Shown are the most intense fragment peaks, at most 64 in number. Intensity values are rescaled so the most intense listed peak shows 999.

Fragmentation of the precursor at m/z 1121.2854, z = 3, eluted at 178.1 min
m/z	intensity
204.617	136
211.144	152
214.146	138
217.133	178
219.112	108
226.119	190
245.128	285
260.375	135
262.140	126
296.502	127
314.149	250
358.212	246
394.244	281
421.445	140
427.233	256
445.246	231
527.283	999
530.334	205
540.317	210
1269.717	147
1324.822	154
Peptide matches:
  LPFSLPFLPQQPQATASLEKVTITVQPPAKD	60%
Observed mass: 3360.834 Da
Annotated peaks:
204.617	136	unassigned
211.144	152	b2
214.146	138	unassigned
217.133	178	int(PF-CO)
219.112	108	unassigned
226.119	190	int(PQ)
245.128	285	int(PF)
260.375	135	unassigned
262.140	126	y2
296.502	127	unassigned
314.149	250	unassigned
358.212	246	b3
394.244	281	int(PPAK)
421.445	140	unassigned
427.233	256	b4-H2O
445.246	231	b4
527.283	999	y5
530.334	205	unassigned
540.317	210	b5-H2O
1269.717	147	unassigned
1324.822	154	unassigned

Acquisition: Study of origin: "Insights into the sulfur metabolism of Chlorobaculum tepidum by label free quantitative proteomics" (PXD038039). This one is from Chlorobaculum tepidum TLS. The sample: material: whole cell lysate; time: 40 hours post incubation. Proteolytic enzyme: trypsin. Dissociation method: HCD.